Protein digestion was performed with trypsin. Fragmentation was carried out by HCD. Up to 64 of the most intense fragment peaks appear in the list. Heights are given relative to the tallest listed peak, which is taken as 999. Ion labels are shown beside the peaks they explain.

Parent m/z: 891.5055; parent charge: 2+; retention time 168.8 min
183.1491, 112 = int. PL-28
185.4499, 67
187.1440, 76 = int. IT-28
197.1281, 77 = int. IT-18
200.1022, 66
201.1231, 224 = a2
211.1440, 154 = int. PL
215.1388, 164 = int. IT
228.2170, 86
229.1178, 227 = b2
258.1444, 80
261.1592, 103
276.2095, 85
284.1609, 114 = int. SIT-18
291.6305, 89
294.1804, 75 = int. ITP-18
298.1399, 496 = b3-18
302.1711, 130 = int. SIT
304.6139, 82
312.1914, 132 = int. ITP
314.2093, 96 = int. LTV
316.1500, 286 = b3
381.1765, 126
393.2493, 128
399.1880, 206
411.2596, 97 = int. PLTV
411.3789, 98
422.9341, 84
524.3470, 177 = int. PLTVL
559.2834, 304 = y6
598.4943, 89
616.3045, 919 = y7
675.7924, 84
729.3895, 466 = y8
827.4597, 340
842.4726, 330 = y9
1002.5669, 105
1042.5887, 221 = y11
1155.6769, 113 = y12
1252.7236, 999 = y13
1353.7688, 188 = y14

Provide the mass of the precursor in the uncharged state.
Subtract 1.00728 from the m/z and multiply the result by 2: 1780.996 Da.

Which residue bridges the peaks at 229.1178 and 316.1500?
The spacing comes out at 87.0322. That corresponds to serine (S), residue mass 87.0320.

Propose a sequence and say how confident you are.
LDSITPLTVLLGPNGSGK
Reliability: very high

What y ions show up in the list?
y6, y7, y8, y9, y11, y12, y13 and y14.